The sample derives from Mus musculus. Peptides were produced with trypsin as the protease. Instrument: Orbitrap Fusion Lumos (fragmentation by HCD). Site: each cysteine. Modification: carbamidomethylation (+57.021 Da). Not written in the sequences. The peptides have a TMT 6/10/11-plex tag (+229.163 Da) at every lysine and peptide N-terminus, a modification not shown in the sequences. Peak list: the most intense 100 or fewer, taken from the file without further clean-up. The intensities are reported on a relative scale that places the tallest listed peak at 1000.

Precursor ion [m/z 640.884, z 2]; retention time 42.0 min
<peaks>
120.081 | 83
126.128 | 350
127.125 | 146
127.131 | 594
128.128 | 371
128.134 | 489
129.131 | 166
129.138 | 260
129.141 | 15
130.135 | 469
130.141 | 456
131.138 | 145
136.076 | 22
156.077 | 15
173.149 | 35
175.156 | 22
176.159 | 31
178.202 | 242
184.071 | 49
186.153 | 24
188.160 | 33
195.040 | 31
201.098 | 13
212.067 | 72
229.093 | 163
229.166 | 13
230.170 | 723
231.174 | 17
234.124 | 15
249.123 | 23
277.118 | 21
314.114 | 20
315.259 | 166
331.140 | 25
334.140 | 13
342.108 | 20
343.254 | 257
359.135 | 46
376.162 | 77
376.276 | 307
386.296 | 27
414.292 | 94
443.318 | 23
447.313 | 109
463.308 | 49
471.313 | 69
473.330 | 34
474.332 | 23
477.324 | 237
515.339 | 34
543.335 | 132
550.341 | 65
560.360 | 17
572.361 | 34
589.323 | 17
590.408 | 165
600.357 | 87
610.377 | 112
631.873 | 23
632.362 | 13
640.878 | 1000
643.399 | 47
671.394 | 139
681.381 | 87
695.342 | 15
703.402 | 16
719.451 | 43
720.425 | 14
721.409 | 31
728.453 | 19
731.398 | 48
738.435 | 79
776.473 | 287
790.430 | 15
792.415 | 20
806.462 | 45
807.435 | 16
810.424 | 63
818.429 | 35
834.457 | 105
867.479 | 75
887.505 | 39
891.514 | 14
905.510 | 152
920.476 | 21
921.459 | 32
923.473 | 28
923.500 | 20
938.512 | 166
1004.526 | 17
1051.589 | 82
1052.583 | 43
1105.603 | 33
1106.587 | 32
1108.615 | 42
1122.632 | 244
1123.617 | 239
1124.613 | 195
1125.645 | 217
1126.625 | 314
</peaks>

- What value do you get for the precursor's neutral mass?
  1279.753 Da, i.e. (m/z − 1.00728) × 2.

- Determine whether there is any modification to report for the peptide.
  Modifications to report: none.

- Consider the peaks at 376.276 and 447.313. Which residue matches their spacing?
  Difference 71.037, in line with alanine (A) (residue mass 71.037).

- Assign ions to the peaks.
  376.276 y1 +K
447.313 y2 +A
610.377 y3 +Y
738.435 y4 +Q
867.479 y5 +E
938.512 y6 +A
343.254 b1 +L
414.292 b2 +A
543.335 b3 +E
671.394 b4 +Q
834.457 b5 +Y
720.425 y4-H2O
721.409 y4-NH3
315.259 a1
386.296 a2
515.339 a3
643.399 a4
806.462 a5
136.076 immonium Y
230.170 tag ion
126.128 reporter
127.125 reporter
127.131 reporter
128.128 reporter
128.134 reporter
129.131 reporter
129.138 reporter
129.141 reporter
130.135 reporter
130.141 reporter
131.138 reporter
231.174 tag ion M+1

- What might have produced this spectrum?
  LAEQYAK
ID confidence: 99%
Other possibilities: none
Probable second peptide in the scan: LQEMSSK (2+), giving y2 463.308, b2 471.313, y3 550.341, b3 600.357, y4 681.381, b4 731.398, y5 810.424, b5 818.429